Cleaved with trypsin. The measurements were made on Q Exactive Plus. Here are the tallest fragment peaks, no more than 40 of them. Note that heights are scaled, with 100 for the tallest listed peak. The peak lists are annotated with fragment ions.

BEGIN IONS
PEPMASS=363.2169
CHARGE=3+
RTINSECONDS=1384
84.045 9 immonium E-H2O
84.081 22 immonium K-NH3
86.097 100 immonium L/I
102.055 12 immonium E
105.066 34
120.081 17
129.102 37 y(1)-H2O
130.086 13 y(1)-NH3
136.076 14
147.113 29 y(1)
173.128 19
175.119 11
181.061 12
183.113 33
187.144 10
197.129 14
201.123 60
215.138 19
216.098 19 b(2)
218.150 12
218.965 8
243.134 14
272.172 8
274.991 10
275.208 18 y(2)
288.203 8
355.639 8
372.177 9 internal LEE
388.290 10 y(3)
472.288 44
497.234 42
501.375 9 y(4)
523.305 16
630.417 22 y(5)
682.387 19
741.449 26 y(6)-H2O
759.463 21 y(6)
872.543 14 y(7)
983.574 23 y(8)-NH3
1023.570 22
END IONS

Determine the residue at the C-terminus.
That is lysine (K).

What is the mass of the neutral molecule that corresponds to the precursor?
Mass (neutral) 1086.629 Da, computed as (m/z − 1.00728) × 3.

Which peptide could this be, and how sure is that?
SQLEEIIKK, probability 0.99